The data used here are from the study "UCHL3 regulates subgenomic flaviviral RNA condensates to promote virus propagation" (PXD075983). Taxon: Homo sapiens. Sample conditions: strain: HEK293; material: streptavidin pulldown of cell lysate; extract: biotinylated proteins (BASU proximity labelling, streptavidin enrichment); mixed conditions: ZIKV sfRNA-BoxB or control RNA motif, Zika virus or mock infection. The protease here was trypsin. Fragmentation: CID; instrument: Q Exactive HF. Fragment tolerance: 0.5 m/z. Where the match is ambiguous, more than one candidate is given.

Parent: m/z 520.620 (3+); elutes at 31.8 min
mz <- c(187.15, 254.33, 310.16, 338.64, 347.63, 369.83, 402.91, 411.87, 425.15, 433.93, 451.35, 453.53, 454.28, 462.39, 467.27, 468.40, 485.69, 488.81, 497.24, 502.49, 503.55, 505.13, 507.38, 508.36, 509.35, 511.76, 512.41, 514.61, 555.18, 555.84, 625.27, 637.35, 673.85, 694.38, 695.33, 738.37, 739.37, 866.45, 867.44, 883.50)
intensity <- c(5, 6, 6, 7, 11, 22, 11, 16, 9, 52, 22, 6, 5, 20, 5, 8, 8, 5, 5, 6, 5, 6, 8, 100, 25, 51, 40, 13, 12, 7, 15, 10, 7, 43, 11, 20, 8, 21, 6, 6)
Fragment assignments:
451.35 → y1
508.36 → y2
637.35 → y3
694.38 → y4
347.63 → y4^2
411.87 → y5^2
468.40 → y6^2
497.24 → b4
625.27 → b5
738.37 → b6
369.83 → b6^2
866.45 → b7
433.93 → b7^2
462.39 → b8^2
555.18 → b10^2
402.91 → y5-H2O^2
425.15 → b7-NH3^2 or b7-H2O^2
514.61 → precursor-H2O^3
509.35 → y2 13C
695.33 → y4 13C
739.37 → b6 13C
867.44 → b7 13C
Match: RPDQQLQGEGK[TMTpro] [firm, 99%]
PTMs: a TMTpro tag on K11 | Calculated monoisotopic mass: 1558.8388 Da | Backbone bonds with an ion: 7 of 10 | Organism: Homo sapiens | Residues the ladder does not order: R1-Q4